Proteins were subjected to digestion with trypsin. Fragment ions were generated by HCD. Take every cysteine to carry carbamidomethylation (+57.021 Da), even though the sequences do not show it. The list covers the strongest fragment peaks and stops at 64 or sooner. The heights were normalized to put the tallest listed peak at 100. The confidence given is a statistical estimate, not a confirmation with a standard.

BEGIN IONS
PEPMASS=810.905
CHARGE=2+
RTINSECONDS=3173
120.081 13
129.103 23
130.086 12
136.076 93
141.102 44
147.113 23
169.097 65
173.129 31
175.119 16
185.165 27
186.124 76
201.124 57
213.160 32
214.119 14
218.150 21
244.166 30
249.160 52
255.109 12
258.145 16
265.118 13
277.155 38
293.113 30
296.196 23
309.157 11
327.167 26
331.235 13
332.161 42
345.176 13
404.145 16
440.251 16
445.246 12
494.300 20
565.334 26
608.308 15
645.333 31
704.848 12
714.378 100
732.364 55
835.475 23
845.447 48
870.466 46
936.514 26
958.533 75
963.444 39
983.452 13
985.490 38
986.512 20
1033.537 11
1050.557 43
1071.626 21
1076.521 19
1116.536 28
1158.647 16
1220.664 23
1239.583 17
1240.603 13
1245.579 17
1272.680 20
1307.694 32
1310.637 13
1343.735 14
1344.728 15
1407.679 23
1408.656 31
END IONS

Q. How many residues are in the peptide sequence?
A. 13 amino acid residues.

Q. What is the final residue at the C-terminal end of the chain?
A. Lysine, symbol K.

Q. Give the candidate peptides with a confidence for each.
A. NVPAYLYEYTYPK
Confidence in the match: very strong
Lower-ranked matches: none

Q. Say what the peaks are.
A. 129.103 (y1-H2O); 130.086 (y1-NH3); 136.076 (imm Y); 147.113 (y1); 186.124 (a2); 214.119 (b2); 244.166 (y2); 963.444 (y7); 1076.521 (y8); 1239.583 (y9); 1310.637 (y10); 1407.679 (y11)
Probable co-eluting peptide: ISISGINTGNVAYLAK [z=2] - 201.124 (b2); 218.150 (y2); 331.235 (y3); 494.300 (y4); 565.334 (y5); 936.514 (y9); 1050.557 (y10); 1220.664 (y12); 1307.694 (y13)